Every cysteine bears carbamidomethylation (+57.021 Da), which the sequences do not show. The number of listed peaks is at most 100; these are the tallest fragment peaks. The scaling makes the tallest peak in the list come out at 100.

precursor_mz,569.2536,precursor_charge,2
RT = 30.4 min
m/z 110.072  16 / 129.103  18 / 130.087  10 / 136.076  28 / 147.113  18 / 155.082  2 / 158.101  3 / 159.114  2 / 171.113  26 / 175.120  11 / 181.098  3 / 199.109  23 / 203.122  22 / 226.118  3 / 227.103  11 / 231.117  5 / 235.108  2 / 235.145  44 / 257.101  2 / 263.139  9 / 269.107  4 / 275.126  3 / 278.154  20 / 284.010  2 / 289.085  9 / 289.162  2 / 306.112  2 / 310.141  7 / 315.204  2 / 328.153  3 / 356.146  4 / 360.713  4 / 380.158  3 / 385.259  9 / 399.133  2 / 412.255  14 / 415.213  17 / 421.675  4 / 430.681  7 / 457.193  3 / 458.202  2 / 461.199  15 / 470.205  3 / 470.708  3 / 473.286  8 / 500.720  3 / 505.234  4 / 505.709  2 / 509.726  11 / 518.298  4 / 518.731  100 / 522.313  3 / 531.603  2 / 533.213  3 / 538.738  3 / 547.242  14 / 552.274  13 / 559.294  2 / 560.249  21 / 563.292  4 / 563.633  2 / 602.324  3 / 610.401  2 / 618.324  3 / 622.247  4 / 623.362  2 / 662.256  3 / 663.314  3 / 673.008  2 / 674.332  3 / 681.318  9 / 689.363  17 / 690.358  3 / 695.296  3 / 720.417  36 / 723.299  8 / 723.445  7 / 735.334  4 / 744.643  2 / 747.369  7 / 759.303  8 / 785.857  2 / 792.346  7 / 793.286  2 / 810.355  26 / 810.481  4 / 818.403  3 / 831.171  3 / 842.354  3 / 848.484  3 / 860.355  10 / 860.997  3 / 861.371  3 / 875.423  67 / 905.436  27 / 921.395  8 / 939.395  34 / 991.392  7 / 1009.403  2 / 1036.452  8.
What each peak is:
* 147.11 = y1+
* 278.15 = y2+
* 415.21 = y3+
* 552.27 = y4+
* 681.32 = y5+
* 810.36 = y6+
* 939.40 = y7+
* 470.21 = y7++
* 1036.45 = y8+
* 518.73 = y8++
* 199.11 = b2+
* 328.15 = b3+
* 457.19 = b4+
* 723.30 = b6+
* 860.36 = b7+
* 430.68 = b7++
* 991.39 = b8+
* 129.10 = y1-H2O+
* 130.09 = y1-NH3+
* 663.31 = y5-H2O+
* 792.35 = y6-H2O+
* 921.40 = y7-H2O+
* 461.20 = y7-H2O++
* 509.73 = y8-H2O++
* 181.10 = b2-H2O+
* 310.14 = b3-H2O+
* 842.35 = b7-H2O+
* 421.68 = b7-H2O++
* 171.11 = a2+
* 560.25 = p-H2O++
* 227.10 = internal PE
* 269.11 = internal HM
* 275.13 = internal HH
* 356.15 = internal PEE
* 533.21 = internal EEHH
* 622.25 = internal PEEEH
* 759.30 = internal PEEEHH
* 110.07 = immonium H
* 470.71 = y7++ isotope
Possible identities:
1. TPEEEHHMK (0.99)
Chemical formula: C47H72N14O17S
Intensity explained: 52%
Protein's organism: Homo sapiens
Observed mass: 1136.493 Da

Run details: Sample organism: Homo sapiens. Precursors were fragmented using HCD.